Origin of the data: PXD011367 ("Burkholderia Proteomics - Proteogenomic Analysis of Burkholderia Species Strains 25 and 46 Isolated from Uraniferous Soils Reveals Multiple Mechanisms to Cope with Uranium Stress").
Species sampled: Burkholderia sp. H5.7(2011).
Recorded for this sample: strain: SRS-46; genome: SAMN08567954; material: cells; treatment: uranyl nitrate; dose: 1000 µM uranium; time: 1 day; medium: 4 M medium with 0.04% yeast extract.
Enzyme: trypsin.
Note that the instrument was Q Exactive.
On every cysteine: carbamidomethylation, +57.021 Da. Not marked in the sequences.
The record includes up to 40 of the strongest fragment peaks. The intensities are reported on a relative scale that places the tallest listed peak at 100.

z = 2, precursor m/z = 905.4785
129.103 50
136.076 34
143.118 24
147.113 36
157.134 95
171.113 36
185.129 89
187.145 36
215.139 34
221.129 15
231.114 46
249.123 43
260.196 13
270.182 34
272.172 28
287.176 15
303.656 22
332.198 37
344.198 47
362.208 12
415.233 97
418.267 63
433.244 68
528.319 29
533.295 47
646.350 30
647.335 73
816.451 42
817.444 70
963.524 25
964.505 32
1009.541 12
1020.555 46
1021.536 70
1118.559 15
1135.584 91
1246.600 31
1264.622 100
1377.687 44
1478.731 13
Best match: AIFTLENGFGINN(+0.98)GTLK
Estimated confidence: 0.98
Chemical formula: C82H128N20O26 | Precursor error: +6.4 ppm | Bonds covered: 13 of 16 | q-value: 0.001 | Neutral mass: 1808.942 Da
What each peak is:
y1-H2O 129.103
internal GI-CO 143.118
y1 147.113
a2 157.134
internal GI 171.113
b2 185.129
internal TL-CO 187.145
internal TL 215.139
internal FT-CO 221.129
internal FT-H2O 231.114
internal FT 249.123
y2 260.196
b3 332.198
internal IFT-H2O 344.198
internal IFT 362.208
b4-H2O 415.233
y4 418.267
b4 433.244
b5-H2O 528.319
y5 533.295
y6 647.335
y8 817.444
y9 964.505
y10 1021.536
y11-NH3 1118.559
y11 1135.584
y12-H2O 1246.600
y12 1264.622
y13 1377.687
y14 1478.731